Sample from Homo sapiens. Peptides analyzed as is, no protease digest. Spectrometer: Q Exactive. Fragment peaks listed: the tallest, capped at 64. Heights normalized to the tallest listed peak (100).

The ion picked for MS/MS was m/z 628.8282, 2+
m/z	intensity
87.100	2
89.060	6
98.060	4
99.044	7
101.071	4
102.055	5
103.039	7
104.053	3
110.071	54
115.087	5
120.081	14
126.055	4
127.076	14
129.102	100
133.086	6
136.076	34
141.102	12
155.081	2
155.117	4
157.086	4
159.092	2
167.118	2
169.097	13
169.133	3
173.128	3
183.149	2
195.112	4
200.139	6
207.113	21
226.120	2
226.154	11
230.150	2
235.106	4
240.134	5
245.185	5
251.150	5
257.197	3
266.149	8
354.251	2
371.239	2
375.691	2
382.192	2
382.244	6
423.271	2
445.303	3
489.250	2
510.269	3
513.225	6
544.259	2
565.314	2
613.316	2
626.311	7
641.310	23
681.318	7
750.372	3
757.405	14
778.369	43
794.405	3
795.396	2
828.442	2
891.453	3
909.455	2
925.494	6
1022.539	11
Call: AYPPAPFMHIL, 99%
Modifications: none
Calculated monoisotopic mass: 1255.6424 Da
Error: -0.4 ppm
Explained intensity: 42%
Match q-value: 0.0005
Protein: Ubiquitin-associated protein 2-like (UBAP2L, Q14157)
Position in protein: 1026-1036
Marked peaks: 104.053 is imm M | 110.071 is imm H | 120.081 is imm F | 136.076 is imm Y | 207.113 is a(2) | 235.106 is b(2) | 245.185 is y(2) | 266.149 is int. PPA | 382.192 is int. MHI | 382.244 is y(3) | 510.269 is int. PPAPF | 513.225 is int. PFMH | 544.259 is int. PAPFM | 626.311 is int. PFMHI | 641.310 is int. PPAPFM | 681.318 is int. PAPFMH | 757.405 is y(6) | 828.442 is y(7) | 925.494 is y(8) | 1022.539 is y(9)